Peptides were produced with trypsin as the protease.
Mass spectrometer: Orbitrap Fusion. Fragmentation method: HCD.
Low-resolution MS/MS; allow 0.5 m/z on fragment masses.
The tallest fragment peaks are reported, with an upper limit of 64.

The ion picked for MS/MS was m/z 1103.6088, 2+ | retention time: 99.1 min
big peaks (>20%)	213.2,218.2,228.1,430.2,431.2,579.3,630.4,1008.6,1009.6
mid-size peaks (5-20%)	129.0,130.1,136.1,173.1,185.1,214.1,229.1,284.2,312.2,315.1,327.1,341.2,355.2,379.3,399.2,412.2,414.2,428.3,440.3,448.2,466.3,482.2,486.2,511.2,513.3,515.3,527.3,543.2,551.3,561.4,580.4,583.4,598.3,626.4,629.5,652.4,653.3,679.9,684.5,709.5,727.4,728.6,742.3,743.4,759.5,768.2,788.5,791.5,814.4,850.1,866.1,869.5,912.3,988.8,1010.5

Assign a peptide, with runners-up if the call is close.
1. IVVQWTGTDVVPPAISIPDAK [99%]

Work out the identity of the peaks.
129.0	y1-H2O
185.1	a2
213.2	b2
218.2	y2
284.2	a3
312.2	b3
412.2	y4-H2O
430.2	y4
431.2	y4 isotope
440.3	b4
543.2	y5
598.3	a5
626.4	b5
630.4	y6
652.4	y13-H2O 2+
709.5	b6-H2O
727.4	b6
743.4	y7
814.4	y8
1008.6	y10
1009.6	y10 isotope

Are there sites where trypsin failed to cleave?
Missed cleavages: none.

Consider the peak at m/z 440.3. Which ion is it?
m/z 440.3 is identified as b4, representing the first 4 residues (IVVQ), charge 1+.